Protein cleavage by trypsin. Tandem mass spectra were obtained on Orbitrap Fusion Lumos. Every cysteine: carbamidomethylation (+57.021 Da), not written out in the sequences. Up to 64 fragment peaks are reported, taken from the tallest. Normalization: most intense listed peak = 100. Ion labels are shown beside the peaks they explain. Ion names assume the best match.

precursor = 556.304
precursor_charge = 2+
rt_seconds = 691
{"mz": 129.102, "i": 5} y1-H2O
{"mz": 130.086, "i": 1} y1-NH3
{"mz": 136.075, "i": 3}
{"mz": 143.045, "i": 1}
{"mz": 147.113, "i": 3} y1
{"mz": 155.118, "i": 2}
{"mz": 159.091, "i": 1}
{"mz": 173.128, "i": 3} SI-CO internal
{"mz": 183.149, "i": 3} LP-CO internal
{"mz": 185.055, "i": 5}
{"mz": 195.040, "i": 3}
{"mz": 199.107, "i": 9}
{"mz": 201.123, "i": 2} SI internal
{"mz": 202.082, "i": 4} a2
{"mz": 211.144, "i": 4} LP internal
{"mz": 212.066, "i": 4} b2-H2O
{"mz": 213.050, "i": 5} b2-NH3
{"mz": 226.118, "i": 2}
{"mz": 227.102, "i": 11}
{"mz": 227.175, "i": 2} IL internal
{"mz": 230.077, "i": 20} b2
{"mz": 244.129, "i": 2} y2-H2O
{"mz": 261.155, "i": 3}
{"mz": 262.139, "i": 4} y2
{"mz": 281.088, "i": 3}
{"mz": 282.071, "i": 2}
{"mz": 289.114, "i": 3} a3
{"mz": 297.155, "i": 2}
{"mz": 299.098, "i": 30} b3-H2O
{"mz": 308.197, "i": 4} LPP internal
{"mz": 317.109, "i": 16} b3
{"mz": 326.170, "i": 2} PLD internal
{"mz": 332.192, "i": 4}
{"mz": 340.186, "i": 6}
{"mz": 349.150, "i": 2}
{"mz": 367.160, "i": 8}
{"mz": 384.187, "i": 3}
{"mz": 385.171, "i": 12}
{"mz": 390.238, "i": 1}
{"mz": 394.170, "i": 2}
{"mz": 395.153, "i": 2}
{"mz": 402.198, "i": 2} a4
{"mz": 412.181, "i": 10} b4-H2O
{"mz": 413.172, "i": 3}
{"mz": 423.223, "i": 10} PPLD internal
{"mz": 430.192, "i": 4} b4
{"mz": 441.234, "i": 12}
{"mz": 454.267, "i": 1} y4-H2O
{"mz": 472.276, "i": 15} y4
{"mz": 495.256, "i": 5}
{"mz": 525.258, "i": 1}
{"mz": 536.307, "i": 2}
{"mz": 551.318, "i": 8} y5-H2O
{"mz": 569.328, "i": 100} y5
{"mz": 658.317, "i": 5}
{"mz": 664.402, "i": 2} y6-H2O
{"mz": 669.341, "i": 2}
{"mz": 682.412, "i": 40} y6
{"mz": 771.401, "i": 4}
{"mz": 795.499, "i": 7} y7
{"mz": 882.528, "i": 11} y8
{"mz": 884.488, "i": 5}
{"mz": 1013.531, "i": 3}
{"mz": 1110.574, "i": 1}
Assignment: DNSILPPLDK, probability 99%
PTMs: none; Theoretical neutral mass: 1110.5921 Da; Intensity explained: 71%; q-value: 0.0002; Order not shown by the fragments: D1-N2, P7-L8